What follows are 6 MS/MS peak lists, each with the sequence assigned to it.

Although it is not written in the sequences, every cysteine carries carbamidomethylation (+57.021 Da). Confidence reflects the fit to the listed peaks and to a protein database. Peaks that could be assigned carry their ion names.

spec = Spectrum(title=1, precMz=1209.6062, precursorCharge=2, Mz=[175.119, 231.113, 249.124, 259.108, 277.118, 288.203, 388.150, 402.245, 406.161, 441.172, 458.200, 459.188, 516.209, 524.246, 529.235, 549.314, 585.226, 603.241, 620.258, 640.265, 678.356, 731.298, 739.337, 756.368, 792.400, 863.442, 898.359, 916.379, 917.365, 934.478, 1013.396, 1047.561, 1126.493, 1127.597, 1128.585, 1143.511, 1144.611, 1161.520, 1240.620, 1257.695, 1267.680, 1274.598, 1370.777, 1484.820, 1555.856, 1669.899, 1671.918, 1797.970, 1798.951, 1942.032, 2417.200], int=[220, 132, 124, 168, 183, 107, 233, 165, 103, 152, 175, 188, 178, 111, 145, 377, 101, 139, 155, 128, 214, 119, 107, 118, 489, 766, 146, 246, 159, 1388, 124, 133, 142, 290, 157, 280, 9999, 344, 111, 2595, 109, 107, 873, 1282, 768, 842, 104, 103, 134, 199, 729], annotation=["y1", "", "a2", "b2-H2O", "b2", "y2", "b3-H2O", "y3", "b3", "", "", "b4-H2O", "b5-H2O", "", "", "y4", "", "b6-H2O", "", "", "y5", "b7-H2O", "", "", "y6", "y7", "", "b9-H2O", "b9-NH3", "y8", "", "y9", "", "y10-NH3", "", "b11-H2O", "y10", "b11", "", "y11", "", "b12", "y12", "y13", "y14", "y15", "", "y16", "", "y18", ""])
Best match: EFEAGSQNANLLPIAANEFNLR - 99%
Chemical formula: C106H164N30O35; Precursor mass error: +0.1 ppm

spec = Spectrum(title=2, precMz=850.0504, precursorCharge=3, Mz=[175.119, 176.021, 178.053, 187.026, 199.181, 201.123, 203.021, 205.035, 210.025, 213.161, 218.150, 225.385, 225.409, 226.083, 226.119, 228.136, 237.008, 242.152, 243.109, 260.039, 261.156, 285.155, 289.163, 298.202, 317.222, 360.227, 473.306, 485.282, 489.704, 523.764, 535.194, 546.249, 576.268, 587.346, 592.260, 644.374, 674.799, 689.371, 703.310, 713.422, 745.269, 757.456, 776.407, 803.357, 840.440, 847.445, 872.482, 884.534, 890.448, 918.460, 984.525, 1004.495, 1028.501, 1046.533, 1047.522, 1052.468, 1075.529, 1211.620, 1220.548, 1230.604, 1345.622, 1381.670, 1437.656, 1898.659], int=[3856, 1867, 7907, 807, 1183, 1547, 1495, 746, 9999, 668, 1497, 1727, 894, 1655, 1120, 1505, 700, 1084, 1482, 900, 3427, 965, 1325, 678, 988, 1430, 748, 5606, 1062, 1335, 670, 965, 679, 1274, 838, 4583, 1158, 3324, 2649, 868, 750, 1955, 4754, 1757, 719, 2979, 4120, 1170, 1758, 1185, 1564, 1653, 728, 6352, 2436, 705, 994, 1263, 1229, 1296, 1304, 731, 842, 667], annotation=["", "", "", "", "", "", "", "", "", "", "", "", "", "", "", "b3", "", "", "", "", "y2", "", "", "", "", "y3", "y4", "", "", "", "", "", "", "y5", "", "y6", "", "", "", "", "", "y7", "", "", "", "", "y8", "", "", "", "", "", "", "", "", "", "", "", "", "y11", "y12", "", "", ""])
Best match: LGGSENNMTNNADDNEDIGNLVNK - 90%
Chemical formula: C100H162N32O44S; Precursor mass error: +5.9 ppm

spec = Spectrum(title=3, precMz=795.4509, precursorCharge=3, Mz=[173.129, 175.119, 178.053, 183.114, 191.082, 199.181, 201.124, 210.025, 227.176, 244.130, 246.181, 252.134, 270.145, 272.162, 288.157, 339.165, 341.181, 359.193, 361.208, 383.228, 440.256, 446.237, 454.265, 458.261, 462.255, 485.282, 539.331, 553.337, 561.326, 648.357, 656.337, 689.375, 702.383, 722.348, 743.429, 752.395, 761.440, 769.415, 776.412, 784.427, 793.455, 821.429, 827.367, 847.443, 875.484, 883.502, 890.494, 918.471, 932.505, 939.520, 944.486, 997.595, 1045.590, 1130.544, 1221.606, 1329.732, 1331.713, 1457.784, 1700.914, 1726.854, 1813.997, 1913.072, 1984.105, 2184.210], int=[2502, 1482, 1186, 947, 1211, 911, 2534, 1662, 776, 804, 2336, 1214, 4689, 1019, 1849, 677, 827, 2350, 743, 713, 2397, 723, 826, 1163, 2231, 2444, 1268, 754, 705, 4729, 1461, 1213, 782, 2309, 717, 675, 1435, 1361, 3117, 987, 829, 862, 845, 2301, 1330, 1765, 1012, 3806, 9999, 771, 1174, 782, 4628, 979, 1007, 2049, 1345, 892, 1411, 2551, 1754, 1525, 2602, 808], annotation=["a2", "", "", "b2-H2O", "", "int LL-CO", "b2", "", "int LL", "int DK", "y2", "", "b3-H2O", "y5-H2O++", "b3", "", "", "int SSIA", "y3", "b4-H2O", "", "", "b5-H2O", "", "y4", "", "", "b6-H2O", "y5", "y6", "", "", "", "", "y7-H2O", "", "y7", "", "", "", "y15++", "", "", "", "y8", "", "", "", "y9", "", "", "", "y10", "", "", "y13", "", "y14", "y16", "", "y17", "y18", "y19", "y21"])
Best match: ISSIAVIDKQGNLLGNISVTDVK - 99%
Chemical formula: C104H182N28O35; Precursor mass error: -0.6 ppm

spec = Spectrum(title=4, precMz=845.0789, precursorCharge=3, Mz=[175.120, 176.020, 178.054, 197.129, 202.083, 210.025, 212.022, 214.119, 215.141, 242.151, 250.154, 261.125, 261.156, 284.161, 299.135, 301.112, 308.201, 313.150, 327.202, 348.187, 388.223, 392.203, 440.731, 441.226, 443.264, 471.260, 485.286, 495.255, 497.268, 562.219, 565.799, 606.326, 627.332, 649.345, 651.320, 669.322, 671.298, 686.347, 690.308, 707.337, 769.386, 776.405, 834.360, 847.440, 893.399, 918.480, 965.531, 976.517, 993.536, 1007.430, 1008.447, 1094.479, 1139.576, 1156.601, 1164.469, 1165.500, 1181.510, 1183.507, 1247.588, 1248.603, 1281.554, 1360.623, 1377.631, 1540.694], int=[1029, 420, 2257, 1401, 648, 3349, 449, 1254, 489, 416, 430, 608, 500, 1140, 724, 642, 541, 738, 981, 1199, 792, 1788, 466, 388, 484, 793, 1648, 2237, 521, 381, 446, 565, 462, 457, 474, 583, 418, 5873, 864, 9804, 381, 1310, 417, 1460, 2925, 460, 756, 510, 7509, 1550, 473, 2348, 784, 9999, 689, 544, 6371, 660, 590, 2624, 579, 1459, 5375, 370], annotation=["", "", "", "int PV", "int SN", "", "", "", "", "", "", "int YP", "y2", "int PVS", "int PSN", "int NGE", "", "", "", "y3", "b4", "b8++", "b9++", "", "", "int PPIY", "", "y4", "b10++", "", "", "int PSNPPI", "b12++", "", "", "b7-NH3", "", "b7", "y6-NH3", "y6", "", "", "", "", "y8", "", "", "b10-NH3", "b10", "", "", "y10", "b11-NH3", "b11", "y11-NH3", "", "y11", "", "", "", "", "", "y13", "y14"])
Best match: KSTAPSNPPIYPVSSNGEPDFSNK - 99%
Chemical formula: C111H169N29O39; Precursor mass error: +0.6 ppm

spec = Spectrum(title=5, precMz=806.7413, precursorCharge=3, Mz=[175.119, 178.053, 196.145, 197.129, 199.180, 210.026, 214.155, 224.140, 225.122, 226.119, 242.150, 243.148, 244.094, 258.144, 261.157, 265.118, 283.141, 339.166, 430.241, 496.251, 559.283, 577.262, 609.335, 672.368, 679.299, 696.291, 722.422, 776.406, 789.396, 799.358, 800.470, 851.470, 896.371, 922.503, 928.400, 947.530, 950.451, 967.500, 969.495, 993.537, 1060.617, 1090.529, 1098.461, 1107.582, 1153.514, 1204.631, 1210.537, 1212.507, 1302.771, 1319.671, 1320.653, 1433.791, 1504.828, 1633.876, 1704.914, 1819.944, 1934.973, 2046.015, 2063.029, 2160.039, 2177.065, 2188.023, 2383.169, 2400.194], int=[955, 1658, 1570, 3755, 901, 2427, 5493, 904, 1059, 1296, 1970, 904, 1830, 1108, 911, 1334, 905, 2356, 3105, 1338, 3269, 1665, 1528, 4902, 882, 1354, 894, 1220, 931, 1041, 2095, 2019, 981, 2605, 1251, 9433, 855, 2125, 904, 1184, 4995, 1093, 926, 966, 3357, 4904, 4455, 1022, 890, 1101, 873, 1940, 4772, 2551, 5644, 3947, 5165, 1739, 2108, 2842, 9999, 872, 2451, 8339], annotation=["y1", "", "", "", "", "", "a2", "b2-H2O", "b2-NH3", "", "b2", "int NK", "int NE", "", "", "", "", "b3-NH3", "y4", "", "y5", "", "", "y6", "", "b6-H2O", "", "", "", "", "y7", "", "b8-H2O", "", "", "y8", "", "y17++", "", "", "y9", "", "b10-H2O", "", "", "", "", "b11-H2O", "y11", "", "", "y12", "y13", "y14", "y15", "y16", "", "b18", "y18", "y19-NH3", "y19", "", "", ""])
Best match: QINENDAEAMNKIFKIEGTPR - 99%
Chemical formula: C103H168N30O35S; Precursor mass error: +0.5 ppm

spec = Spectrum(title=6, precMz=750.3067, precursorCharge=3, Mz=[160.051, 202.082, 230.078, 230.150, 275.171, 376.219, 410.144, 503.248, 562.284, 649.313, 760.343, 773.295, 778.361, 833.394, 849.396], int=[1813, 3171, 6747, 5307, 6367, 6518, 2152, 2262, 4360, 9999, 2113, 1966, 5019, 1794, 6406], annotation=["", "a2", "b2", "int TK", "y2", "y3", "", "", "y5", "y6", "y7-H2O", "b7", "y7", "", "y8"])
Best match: NDSNNNNNNNGNNAESGETKQ - 90%
Chemical formula: C82H129N33O42; Precursor mass error: +0.4 ppm

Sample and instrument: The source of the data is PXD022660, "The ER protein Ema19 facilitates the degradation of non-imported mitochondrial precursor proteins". The study covers Chlamydomonas reinhardtii and Saccharomyces cerevisiae. Yeast grown in full glucose medium, glass-bead lysis, GFP-Trap pull-down, on-bead trypsin digest, C18 stage tips; 30 cm C18 column, 90 min gradient, Q Exactive HF, data-dependent top15 HCD. Digested with trypsin. These spectra were measured on Q Exactive HF. Note that fragments of known charge are reported as if singly charged.